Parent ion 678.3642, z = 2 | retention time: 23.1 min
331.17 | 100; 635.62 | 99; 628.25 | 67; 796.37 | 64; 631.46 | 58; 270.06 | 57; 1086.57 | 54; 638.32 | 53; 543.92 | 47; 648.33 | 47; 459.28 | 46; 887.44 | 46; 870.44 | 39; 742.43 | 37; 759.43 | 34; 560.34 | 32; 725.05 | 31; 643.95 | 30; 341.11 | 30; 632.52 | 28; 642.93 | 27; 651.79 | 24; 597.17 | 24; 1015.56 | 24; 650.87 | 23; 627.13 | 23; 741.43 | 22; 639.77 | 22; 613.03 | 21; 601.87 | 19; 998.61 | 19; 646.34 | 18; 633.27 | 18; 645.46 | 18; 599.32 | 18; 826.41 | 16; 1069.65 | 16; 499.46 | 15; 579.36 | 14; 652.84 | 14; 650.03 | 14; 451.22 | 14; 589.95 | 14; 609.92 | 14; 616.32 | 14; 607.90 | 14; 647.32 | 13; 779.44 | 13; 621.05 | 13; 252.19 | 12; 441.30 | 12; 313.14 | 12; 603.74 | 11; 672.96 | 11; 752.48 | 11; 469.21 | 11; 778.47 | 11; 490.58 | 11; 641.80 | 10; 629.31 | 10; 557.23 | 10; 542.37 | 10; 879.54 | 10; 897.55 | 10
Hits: {"(fo)-IQAQQQATKPSK": "85%"}
Elemental formula: C57H98N18O20
Error: -4.9 ppm
Order taken from the database: P10-K12
Peak identities:
331.17 | 100 "y3"; 635.62 | 99 "?"; 628.25 | 67 "?"; 796.37 | 64 "b7"; 631.46 | 58 "y6"; 270.06 | 57 "b2"; 1086.57 | 54 "y10"; 638.32 | 53 "?"; 543.92 | 47 "y10 2+"; 648.33 | 47 "?"; 459.28 | 46 "y4"; 887.44 | 46 "y8"; 870.44 | 39 "?"; 742.43 | 37 "?"; 759.43 | 34 "y7"; 560.34 | 32 "y5"; 725.05 | 31 "?"; 643.95 | 30 "?"; 341.11 | 30 "b3"; 632.52 | 28 "y6 M+1"; 642.93 | 27 "?"; 651.79 | 24 "?"; 597.17 | 24 "b5"; 1015.56 | 24 "y9"; 650.87 | 23 "?"; 627.13 | 23 "?"; 741.43 | 22 "y7-H2O"; 639.77 | 22 "?"; 613.03 | 21 "?"; 601.87 | 19 "?"; 998.61 | 19 "?"; 646.34 | 18 "?"; 633.27 | 18 "?"; 645.46 | 18 "?"; 599.32 | 18 "?"; 826.41 | 16 "?"; 1069.65 | 16 "?"; 499.46 | 15 "?"; 579.36 | 14 "b5-H2O"; 652.84 | 14 "?"; 650.03 | 14 "?"; 451.22 | 14 "b4-H2O"; 589.95 | 14 "?"; 609.92 | 14 "?"; 616.32 | 14 "?"; 607.90 | 14 "y11 2+"; 647.32 | 13 "?"; 779.44 | 13 "b7-NH3"; 621.05 | 13 "?"; 252.19 | 12 "b2-H2O"; 441.30 | 12 "y4-H2O or a4"; 313.14 | 12 "a3 or y3-H2O"; 603.74 | 11 "?"; 672.96 | 11 "?"; 752.48 | 11 "?"; 469.21 | 11 "b4"; 778.47 | 11 "?"; 490.58 | 11 "?"; 641.80 | 10 "?"; 629.31 | 10 "?"; 557.23 | 10 "?"; 542.37 | 10 "?"; 879.54 | 10 "?"; 897.55 | 10 "b8"

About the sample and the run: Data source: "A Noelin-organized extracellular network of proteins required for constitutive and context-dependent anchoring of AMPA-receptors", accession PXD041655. Organisms in this study: Mus musculus and Rattus norvegicus. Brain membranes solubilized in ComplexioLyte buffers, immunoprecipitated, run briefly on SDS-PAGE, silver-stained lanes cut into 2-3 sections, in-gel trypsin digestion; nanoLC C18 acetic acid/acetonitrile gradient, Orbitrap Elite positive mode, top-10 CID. Sample conditions: method: Orbitrap Elite, nanoLC-MS/MS, CID top-10, positive; genotype: wild type; treatment: affinity purification with anti-His-tag antibody. The proteins had been digested by trypsin. Fragment ions were generated by CID. The fragment scans are low resolution (about ±0.5 m/z).